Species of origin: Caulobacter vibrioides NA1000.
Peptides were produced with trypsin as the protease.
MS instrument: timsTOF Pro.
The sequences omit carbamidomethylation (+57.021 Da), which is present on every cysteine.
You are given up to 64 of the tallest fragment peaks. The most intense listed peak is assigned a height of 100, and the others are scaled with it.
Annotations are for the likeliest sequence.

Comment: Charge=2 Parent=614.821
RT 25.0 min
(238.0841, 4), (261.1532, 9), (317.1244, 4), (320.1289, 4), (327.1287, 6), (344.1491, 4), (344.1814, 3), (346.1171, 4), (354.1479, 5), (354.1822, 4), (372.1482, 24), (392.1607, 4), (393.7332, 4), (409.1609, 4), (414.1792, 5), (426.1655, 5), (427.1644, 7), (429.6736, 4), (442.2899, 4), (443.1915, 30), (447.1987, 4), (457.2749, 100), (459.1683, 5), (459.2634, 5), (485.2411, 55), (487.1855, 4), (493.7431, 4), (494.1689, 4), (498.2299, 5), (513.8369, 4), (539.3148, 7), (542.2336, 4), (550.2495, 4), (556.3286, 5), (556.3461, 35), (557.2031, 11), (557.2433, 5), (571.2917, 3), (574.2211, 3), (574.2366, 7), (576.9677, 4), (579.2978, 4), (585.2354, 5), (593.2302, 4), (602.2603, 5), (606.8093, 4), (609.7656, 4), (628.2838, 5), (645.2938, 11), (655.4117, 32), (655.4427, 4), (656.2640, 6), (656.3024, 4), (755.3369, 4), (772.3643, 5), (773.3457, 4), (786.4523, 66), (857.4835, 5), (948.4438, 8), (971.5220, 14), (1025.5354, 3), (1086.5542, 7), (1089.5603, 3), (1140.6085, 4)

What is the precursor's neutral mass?
The value is 1227.627 Da, the product of (m/z − 1.00728) and 2.

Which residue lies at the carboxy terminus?
It is lysine (K).

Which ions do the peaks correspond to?
261.1532 -> y2; 457.2749 -> y4; 556.3461 -> y5; 655.4117 -> y6; 786.4523 -> y7; 393.7332 -> y7^2; 857.4835 -> y8; 971.5220 -> y9; 1086.5542 -> y10; 579.2978 -> y11^2; 372.1482 -> b4; 443.1915 -> b5; 574.2366 -> b6; 772.3643 -> b8; 539.3148 -> y5-NH3; 354.1479 -> b4-H2O; 426.1655 -> b5-NH3; 557.2031 -> b6-NH3; 656.2640 -> b7-NH3; 755.3369 -> b8-NH3; 317.1244 -> internal NAM

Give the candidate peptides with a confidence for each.
AADNAMVVPVNK
Assignment confidence: 99%
Competing matches: none close

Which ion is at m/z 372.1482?
m/z 372.1482 is assigned as b4, that is, the first 4 residues (AADN), charge 1+.

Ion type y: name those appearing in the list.
y2, y4, y5, y6, y7, y8, y9, y10 and y11.

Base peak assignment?
m/z 457.2749 is identified as y4, representing the last 4 residues (PVNK), charge 1+.